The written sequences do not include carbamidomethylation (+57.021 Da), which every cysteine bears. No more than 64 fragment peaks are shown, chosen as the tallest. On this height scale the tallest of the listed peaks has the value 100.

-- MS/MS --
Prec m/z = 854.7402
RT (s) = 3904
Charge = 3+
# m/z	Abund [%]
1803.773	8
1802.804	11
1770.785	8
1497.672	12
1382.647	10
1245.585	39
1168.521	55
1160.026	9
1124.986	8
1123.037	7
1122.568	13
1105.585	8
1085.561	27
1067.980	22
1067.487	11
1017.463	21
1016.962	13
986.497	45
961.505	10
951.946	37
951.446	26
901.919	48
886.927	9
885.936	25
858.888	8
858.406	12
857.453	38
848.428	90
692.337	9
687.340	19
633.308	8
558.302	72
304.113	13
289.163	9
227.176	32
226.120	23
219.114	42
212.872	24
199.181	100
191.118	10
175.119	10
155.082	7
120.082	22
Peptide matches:
  LLSDTMVSFADHCVEGIEPNTAR (99%)
Formula: C108H172N30O38S2; Calculated monoisotopic mass: 2561.1890 Da; Cleavages seen: 16 of 22; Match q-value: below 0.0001; Protein match: Fumarate hydratase class II (fumC, Q579Q3); Location: 375-397; Protein's organism: Brucella abortus; Observed mass: 2561.199 Da
Matched peaks:
175.12	y1 +R
558.30	y5
687.34	y6 +E
857.45	y8 +GI
986.50	y9 +E
1085.56	y10 +V
1245.59	y11 +C
1382.65	y12 +H
1497.67	y13 +D
858.41	y15++ +FA
1802.80	y16 +S
901.92	y16++
951.45	y17++ +V
1016.96	y18++ +M
1067.49	y19++ +T
1124.99	y20++ +D
1168.52	y21++ +S
227.18	b2 +LL
1160.03	y21-NH3++
199.18	a2
191.12	internal FA-CO
219.11	internal FA
304.11	internal SDT
120.08	imm(F)
951.95	y17++ M+1
1017.46	y18++ M+1
1067.98	y19++ M+1

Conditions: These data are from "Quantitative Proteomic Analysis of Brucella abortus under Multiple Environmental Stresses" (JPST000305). The sample was taken from Brucella abortus. Experimental condition: strain: 104-M; material: cells. Digestion was done with trypsin. Acquired on Q Exactive.